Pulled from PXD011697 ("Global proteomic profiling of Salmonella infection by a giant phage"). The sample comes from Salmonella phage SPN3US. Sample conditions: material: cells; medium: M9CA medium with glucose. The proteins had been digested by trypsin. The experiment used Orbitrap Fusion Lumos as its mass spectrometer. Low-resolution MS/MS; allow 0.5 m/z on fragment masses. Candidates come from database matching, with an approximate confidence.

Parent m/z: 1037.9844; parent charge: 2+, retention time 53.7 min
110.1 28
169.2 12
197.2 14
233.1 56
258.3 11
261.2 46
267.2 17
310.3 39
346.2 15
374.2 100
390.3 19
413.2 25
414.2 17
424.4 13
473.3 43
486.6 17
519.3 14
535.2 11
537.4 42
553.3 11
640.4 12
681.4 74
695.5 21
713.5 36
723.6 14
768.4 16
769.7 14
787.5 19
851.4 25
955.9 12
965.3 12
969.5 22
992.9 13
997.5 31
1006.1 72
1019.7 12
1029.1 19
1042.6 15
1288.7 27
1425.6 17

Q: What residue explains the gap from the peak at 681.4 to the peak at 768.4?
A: A residue mass of 87.0, that of serine (S), matches the observed gap of 87.0.

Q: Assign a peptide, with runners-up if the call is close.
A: M[+15.9949]IIYLHGFDSNSPGNHEK
P(correct): 99%

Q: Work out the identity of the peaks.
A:
- 413.2: y3
- 681.4: y6
- 768.4: y7
- 969.5: y9
- 1288.7: y12
- 1425.6: y13
- 713.5: y13++
- 851.4: y15++
- 261.2: b2
- 374.2: b3
- 537.4: b4
- 787.5: b6
- 258.3: y2-H2O
- 519.3: b4-H2O
- 233.1: a2
- 346.2: a3
- 1029.1: precursor-H2O++
- 110.1: Imm-H

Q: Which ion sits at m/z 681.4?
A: m/z 681.4 is identified as y6, representing the last 6 residues (PGNHEK), charge 1+.